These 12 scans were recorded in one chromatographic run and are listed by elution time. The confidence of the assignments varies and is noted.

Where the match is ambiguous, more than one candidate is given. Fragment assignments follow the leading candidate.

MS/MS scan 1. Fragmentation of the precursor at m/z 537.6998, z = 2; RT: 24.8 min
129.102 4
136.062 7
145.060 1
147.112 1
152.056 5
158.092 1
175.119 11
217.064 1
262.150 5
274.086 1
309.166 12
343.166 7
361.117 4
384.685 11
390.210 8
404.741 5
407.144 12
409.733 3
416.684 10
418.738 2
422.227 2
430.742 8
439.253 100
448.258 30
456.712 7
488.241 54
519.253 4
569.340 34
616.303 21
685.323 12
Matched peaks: 145.060 -> b2, 158.092 -> y1-NH3, 175.119 -> y1, 262.150 -> y2, 274.086 -> b3-H2O, 343.166 -> y6-H3PO4²⁺, 361.117 -> b4-H3PO4, 390.210 -> y3, 416.684 -> y7-H3PO4²⁺, 519.253 -> y4, 616.303 -> y5, 685.323 -> y6-H3PO4
Likeliest peptide: SGM[+15.9949]S[+79.9663]PEQSR
Confidence: confident
Other candidates: none close
Formula: C37H64N13O20PS
Theoretical neutral mass: 1073.3849 Da
Bonds covered: 6 of 8
Neutral mass: 1073.385 Da
Order taken from the database: S1-G2, M3-S4

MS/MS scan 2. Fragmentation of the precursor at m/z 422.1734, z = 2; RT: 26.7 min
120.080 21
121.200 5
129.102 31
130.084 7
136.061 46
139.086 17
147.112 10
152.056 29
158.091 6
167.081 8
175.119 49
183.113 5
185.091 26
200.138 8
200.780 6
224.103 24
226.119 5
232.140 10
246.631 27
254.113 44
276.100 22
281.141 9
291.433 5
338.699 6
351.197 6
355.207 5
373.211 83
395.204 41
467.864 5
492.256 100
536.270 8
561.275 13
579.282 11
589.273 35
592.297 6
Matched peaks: 158.091 -> y1-NH3, 167.081 -> b2-H2O, 175.119 -> y1, 185.091 -> b2, 232.140 -> y2, 246.631 -> y4²⁺, 254.113 -> b3-H3PO4, 281.141 -> y5-H3PO4²⁺, 395.204 -> y3, 492.256 -> y4, 561.275 -> y5-H3PO4
Likeliest peptide: SPS[+79.9663]PYGR
Confidence: fairly confident
Other candidates: S[+79.9663]PSPYGR [doubtful]
Localization is not certain.
Formula: C33H51N10O14P
Theoretical neutral mass: 842.3324 Da
Bonds covered: 5 of 6
Neutral mass: 842.332 Da
Order taken from the database: S1-P2

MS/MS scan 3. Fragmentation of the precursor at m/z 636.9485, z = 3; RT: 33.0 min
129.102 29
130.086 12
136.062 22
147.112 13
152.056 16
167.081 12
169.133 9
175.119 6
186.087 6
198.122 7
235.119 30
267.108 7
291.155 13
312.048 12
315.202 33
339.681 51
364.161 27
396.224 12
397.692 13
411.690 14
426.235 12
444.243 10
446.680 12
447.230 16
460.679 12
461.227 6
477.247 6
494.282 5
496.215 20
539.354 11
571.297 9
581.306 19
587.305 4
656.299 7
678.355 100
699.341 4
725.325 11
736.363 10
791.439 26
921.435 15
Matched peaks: 175.119 -> y1, 339.681 -> y5²⁺, 396.224 -> y6²⁺, 678.355 -> y5, 791.439 -> y6
Likeliest peptide: KHLEDT[+79.9663]AY[+79.9663]LVEKM[+15.9949]R
Confidence: tentative
Other candidates: none close
Neutral mass: 1907.824 Da

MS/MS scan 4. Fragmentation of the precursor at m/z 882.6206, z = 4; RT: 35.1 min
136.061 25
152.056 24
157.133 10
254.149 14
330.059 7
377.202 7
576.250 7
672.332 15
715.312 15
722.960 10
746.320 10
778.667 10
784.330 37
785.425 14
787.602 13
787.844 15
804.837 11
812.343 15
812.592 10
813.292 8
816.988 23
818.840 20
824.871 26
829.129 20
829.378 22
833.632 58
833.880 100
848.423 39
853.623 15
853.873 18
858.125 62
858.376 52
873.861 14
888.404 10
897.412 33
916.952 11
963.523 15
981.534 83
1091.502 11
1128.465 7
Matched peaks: 157.133 -> a2, 254.149 -> b3-H3PO4, 377.202 -> y3, 672.332 -> y6, 813.292 -> PYRNS[+79.9663]D internal, 818.840 -> b15-H3PO4²⁺, 848.423 -> y15-H3PO4²⁺, 858.125 -> precursor-H3PO4⁴⁺, 858.376 -> precursor-H3PO4⁴⁺ M+1, 888.404 -> y15-H2O²⁺, 897.412 -> y15²⁺, 916.952 -> y16-H3PO4²⁺, 963.523 -> y9-H2O, 981.534 -> y9, 1128.465 -> b10-H3PO4
Likeliest peptide: ALS[+79.9663]EEKDEEDGENAHPYRNS[+79.9663]DPVIGTHTEK
Confidence: fairly confident
Other candidates: none close
Formula: C140H217N41O62P2
Theoretical neutral mass: 3526.4563 Da
Bonds covered: 4 of 29
Neutral mass: 3526.453 Da
Order taken from the database: A1-H15, P16-D21, P22-I24, G25-H27, T28-K30

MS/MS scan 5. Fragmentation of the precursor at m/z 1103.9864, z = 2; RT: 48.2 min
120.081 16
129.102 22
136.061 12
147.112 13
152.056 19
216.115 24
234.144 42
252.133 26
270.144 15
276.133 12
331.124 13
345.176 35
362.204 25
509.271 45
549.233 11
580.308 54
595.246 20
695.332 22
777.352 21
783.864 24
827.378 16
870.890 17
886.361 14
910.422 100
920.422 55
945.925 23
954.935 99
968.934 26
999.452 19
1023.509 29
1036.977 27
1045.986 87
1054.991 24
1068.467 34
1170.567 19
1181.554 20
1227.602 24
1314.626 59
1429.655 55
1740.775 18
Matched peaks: 120.081 -> F immonium, 129.102 -> y1-H2O, 147.112 -> y1, 234.144 -> y2, 270.144 -> b3-H3PO4, 276.133 -> FQ internal, 331.124 -> SQD internal, 345.176 -> y3-NH3, 362.204 -> y3, 509.271 -> y4, 580.308 -> y5, 695.332 -> y6, 783.864 -> y14²⁺, 827.378 -> y15²⁺, 870.890 -> y16²⁺, 910.422 -> y8, 920.422 -> y17²⁺, 954.935 -> y18-H3PO4²⁺, 1023.509 -> y9, 1054.991 -> precursor-H3PO4²⁺, 1170.567 -> y10, 1227.602 -> y11, 1314.626 -> y12, 1429.655 -> y13, 1740.775 -> y16
Likeliest peptide: LSS[+79.9663]VSSHDSGFISQDAFQSK
Confidence: fairly confident
Other candidates: none close
Formula: C91H140N25O37P
Theoretical neutral mass: 2205.9580 Da
Bonds covered: 16 of 19
Neutral mass: 2205.958 Da
Order taken from the database: L1-S3, S13-Q14

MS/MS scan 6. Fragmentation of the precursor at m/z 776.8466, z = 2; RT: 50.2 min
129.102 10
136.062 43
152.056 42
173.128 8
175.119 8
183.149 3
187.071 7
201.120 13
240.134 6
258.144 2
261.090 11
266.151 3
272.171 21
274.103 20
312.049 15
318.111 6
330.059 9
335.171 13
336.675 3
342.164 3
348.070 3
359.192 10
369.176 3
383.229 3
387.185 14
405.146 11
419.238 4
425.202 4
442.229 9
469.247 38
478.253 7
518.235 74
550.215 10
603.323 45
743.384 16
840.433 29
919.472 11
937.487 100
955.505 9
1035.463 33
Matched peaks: 173.128 -> a2, 175.119 -> y1, 187.071 -> GE internal, 201.120 -> b2, 240.134 -> b3-H2O, 258.144 -> b3, 261.090 -> EM internal, 266.151 -> PPA internal, 272.171 -> y2, 274.103 -> SGE internal, 318.111 -> GEM internal, 359.192 -> a4, 369.176 -> b4-H2O, 387.185 -> b4, 405.146 -> SGEM internal, 419.238 -> y3, 469.247 -> y9-H3PO4²⁺, 603.323 -> y5, 743.384 -> y7-H3PO4, 840.433 -> y8-H3PO4, 937.487 -> y9-H3PO4, 1035.463 -> y9
Likeliest peptide: LSGEMPPAS[+79.9663]PSFPR
Confidence: confident
Other candidates: none close
Formula: C65H102N17O23PS
Theoretical neutral mass: 1551.6793 Da
Bonds covered: 8 of 13
Neutral mass: 1551.679 Da
Order taken from the database: L1-S2, P6-S9, P10-S11

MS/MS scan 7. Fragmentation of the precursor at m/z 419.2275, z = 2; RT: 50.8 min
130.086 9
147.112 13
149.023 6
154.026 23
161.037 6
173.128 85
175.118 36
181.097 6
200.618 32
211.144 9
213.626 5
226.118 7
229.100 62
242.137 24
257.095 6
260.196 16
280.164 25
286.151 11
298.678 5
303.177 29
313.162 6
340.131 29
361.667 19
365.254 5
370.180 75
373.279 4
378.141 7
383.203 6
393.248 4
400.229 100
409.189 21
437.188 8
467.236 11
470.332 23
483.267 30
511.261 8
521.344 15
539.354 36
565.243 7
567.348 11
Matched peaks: 130.086 -> y1-NH3, 147.112 -> y1, 173.128 -> a2, 260.196 -> y2, 340.131 -> a3, 373.279 -> y3, 378.141 -> LS[+79.9663]P internal, 470.332 -> y4, 539.354 -> y5-H3PO4
Likeliest peptide: SLS[+79.9663]PLIK
Confidence: leaning
Other candidates: S[+79.9663]LSPLIK [doubtful]
Localization is not certain.
Neutral mass: 836.440 Da

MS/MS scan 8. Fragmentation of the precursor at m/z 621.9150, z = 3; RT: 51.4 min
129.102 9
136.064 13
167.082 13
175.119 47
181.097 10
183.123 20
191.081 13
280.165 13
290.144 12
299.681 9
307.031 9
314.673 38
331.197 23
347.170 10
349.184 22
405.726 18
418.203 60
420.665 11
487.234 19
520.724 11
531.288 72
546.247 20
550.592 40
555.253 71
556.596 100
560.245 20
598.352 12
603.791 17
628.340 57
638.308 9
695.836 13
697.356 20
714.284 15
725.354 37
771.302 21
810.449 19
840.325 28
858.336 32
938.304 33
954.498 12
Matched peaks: 175.119 -> y1, 181.097 -> a2, 191.081 -> b2-H2O, 290.144 -> y2, 314.673 -> y5²⁺, 349.184 -> y6-H3PO4²⁺, 405.726 -> y7-H3PO4²⁺, 418.203 -> y3, 531.288 -> y4, 603.791 -> y11-H3PO4²⁺, 628.340 -> y5, 695.836 -> y13-H3PO4²⁺, 697.356 -> y6-H3PO4, 714.284 -> b7-H3PO4, 771.302 -> b8-H3PO4, 810.449 -> y7-H3PO4, 858.336 -> b9-H3PO4, 938.304 -> b9-H2O, 954.498 -> y9-H3PO4
Likeliest peptide: [-17.0265]-QPS[+79.9663]PSHDGSLS[+79.9663]PLQDR
Confidence: fairly confident
Other candidates: none close
Formula: C71H112N22O33P2
Theoretical neutral mass: 1862.7237 Da
Bonds covered: 5 of 15
Neutral mass: 1862.723 Da
Order taken from the database: Q1-S11

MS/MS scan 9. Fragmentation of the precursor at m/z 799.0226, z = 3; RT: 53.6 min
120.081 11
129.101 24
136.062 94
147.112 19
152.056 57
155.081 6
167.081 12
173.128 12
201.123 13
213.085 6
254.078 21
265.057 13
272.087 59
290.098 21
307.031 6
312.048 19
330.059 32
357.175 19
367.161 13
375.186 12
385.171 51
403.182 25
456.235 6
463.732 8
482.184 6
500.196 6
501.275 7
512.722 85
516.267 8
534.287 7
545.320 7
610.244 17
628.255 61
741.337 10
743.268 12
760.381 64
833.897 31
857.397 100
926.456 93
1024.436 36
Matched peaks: 129.101 -> y1-H2O, 147.112 -> y1, 155.081 -> PG internal, 173.128 -> SI-CO internal, 201.123 -> SI internal, 213.085 -> DP internal, 265.057 -> PS[+79.9663] internal, 272.087 -> b3-H2O, 290.098 -> b3, 357.175 -> QDL internal, 375.186 -> a4, 385.171 -> b4-H2O, 403.182 -> b4, 463.732 -> y9-H3PO4²⁺, 512.722 -> y9²⁺, 516.267 -> b5, 534.287 -> y5, 628.255 -> PGTEQD internal, 760.381 -> y7, 833.897 -> y16-H3PO4²⁺, 926.456 -> y9-H3PO4, 1024.436 -> y9
Likeliest peptide: DSSIIDPGTEQDLPS[+79.9663]PENSSVK
Confidence: fairly confident
Other candidates: none close
Formula: C96H156N25O44P
Theoretical neutral mass: 2394.0476 Da
Bonds covered: 7 of 21
Neutral mass: 2394.046 Da
Order taken from the database: D1-S3, D6-L13, P14-S15, P16-E17, N18-V21

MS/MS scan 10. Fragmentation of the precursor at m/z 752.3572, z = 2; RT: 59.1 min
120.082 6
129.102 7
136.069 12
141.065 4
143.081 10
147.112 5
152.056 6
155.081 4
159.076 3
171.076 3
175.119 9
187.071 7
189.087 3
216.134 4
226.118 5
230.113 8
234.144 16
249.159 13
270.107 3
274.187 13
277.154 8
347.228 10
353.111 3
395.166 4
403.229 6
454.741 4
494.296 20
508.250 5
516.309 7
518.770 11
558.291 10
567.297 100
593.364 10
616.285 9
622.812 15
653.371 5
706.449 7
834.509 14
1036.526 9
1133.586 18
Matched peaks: 120.082 -> F immonium, 129.102 -> y1-H2O, 147.112 -> y1, 159.076 -> a2, 187.071 -> b2, 216.134 -> y2-H2O, 234.144 -> y2, 270.107 -> b3-H2O, 347.228 -> y3, 494.296 -> y4, 593.364 -> y5, 706.449 -> y6, 834.509 -> y8
Likeliest peptide: ADTS[+79.9663]SQGALVFLSK
Confidence: tentative
Other candidates: ADTSS[+79.9663]QGALVFLSK [doubtful]; ADT[+79.9663]SSQGALVFLSK [doubtful]
Localization is not certain.
Neutral mass: 1502.700 Da

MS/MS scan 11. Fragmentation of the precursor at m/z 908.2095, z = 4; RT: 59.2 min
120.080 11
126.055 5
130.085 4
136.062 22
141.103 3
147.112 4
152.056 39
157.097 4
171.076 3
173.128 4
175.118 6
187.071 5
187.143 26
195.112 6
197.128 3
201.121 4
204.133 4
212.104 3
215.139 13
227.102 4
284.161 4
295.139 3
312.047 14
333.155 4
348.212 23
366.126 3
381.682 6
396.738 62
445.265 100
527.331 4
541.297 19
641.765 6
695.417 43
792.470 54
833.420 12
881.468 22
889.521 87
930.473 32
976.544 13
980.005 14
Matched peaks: 120.080 -> F immonium, 173.128 -> LS-CO internal, 175.118 -> y1, 187.143 -> a2, 195.112 -> PP internal, 197.128 -> b2-H2O, 201.121 -> LS internal, 215.139 -> b2, 284.161 -> b3-H3PO4, 348.212 -> y7²⁺, 396.738 -> y8²⁺, 445.265 -> y9²⁺, 527.331 -> y5, 695.417 -> y7, 792.470 -> y8, 889.521 -> y9, 930.473 -> b17-H3PO4²⁺
Likeliest peptide: LTS[+79.9663]GKLSGINEIPRPFS[+79.9663]PPVTSNTSPPPAAPLAR
Confidence: tentative
Other candidates: LTSGKLS[+79.9663]GINEIPRPFS[+79.9663]PPVTSNTSPPPAAPLAR [doubtful]
Localization is not certain.
Neutral mass: 3628.809 Da

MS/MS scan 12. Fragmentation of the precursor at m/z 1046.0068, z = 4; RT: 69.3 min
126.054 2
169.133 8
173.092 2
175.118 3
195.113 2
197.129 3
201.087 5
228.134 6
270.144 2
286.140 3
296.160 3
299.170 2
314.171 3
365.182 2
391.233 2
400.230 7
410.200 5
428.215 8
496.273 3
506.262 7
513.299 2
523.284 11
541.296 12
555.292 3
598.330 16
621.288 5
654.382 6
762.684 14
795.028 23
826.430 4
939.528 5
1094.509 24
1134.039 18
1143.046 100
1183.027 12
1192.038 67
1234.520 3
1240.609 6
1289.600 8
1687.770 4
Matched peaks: 169.133 -> PV-CO internal, 173.092 -> a2, 175.118 -> y1, 195.113 -> PP internal, 197.129 -> PV internal, 201.087 -> b2, 228.134 -> LN internal, 286.140 -> IGD internal, 296.160 -> b3-H2O, 299.170 -> ALN internal, 314.171 -> b3, 391.233 -> PVPP internal, 400.230 -> y3, 410.200 -> b4-H2O, 428.215 -> b4, 506.262 -> PPPVD internal, 513.299 -> a5, 523.284 -> b5-H2O, 541.296 -> b5, 598.330 -> y5, 621.288 -> PPPVDD internal, 654.382 -> b6, 762.684 -> y20³⁺, 795.028 -> y21³⁺, 826.430 -> b8, 1143.046 -> y21-H3PO4²⁺, 1183.027 -> y21-H2O²⁺, 1192.038 -> y21²⁺, 1234.520 -> y11
Likeliest peptide: EALNIIGDISTSTVSTPVPPPVDDTWLQSASSHS[+79.9663]PTPQR
Confidence: tentative
Other candidates: EALNIIGDISTSTVSTPVPPPVDDTWLQSASS[+79.9663]HSPTPQR [doubtful]; EALNIIGDISTSTVSTPVPPPVDDTWLQSAS[+79.9663]SHSPTPQR [doubtful]; EALNIIGDISTSTVSTPVPPPVDDTWLQS[+79.9663]ASSHSPTPQR [doubtful]
Localization is not certain.
Neutral mass: 4179.998 Da

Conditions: Material from Homo sapiens was analysed. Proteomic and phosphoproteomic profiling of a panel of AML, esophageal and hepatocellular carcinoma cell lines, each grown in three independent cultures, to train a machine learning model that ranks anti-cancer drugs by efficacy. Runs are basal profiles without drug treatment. Sample details: material: cancer cell line. Enzyme: trypsin. Acquisition instrument: Q Exactive Plus.